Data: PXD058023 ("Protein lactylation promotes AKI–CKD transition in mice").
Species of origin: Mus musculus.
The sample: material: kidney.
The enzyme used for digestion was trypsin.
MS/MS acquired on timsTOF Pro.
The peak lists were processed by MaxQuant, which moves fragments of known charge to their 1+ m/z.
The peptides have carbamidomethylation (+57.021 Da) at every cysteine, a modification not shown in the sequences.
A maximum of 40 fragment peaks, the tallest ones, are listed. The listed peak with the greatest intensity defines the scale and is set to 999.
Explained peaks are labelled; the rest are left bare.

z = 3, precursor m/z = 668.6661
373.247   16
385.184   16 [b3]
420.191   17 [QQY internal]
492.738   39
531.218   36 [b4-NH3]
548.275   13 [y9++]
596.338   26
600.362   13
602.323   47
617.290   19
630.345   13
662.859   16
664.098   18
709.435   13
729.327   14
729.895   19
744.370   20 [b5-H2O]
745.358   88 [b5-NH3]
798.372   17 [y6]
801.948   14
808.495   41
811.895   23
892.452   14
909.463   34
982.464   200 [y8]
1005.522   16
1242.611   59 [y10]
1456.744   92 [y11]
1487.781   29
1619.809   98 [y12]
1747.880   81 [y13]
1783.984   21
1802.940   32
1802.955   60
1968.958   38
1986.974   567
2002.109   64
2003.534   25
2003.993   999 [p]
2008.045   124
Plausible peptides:
  QQQYK(+86.04)FLPSELRDEH - 90%
Molecular formula: C89H134N24O29
Monoisotopic mass: 2002.9749 Da
Mass error: +0.8 ppm
Source protein: Talin-1 (Tln1, P26039)